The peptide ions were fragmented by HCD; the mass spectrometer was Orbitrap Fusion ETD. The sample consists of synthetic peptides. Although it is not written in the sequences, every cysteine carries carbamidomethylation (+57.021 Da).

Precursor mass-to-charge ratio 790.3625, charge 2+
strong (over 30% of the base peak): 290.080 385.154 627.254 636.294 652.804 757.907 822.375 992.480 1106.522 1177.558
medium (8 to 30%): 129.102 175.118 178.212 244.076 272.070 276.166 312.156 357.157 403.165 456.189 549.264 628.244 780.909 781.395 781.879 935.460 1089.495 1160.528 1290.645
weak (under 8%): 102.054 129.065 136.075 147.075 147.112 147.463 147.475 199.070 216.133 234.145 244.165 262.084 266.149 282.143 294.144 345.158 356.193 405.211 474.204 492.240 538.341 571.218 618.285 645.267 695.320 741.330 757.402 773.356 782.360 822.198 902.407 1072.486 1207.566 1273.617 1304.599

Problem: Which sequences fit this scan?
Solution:
1. ECLANGLWSGSETR | 99%

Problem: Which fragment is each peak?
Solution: 102.054 -> a1, 175.118 -> y1, 262.084 -> a2, 272.070 -> b2-H2O, 276.166 -> y2, 290.080 -> b2, 345.158 -> int. CLA, 356.193 -> int. LANG, 385.154 -> b3-H2O, 403.165 -> b3, 405.211 -> y3, 456.189 -> b4-H2O, 474.204 -> b4, 492.240 -> y4, 549.264 -> y5, 571.218 -> b5-NH3, 618.285 -> y6-H2O, 627.254 -> b6-H2O, 628.244 -> b6-NH3, 636.294 -> y6, 645.267 -> b6, 741.330 -> b7-NH3, 822.375 -> y7, 935.460 -> y8, 992.480 -> y9, 1089.495 -> y10-NH3, 1106.522 -> y10, 1160.528 -> y11-NH3, 1177.558 -> y11, 1273.617 -> y12-NH3, 1290.645 -> y12